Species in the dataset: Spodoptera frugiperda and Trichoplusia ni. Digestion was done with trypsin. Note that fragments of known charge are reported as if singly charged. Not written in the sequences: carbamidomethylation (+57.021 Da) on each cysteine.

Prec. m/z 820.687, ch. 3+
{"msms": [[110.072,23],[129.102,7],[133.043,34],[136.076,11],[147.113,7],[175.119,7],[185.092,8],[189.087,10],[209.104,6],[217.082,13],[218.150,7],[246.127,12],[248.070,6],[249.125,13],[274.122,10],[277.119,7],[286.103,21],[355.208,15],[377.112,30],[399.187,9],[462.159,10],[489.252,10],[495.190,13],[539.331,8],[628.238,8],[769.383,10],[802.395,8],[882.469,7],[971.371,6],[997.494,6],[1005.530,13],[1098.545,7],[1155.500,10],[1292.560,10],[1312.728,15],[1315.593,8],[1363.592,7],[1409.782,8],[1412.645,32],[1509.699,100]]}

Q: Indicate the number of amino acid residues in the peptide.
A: A total of 22 residues.

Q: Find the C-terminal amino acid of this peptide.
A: Lysine, symbol K.

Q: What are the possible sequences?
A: SECICSVDPPGCTDIDDALHAK (99%)

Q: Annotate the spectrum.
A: 110.072 imm(H); 129.102 y1-H2O; 133.043 imm(C(cam)); 147.113 y1; 189.087 a2; 209.104 int HA; 217.082 b2; 218.150 y2; 246.127 int CI-CO; 248.070 int CS; 274.122 int CI; 355.208 y3; 377.112 b3; 399.187 int SVDP; 539.331 y5; 628.238 int PPGCTD; 769.383 y7; 882.469 y8; 997.494 y9; 1098.545 y10; 1315.593 y12; 1412.645 y13; 1509.699 y14

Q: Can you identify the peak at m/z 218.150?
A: The peak at m/z 218.150 comes from y2, that is, the last 2 residues (AK), charge 1+.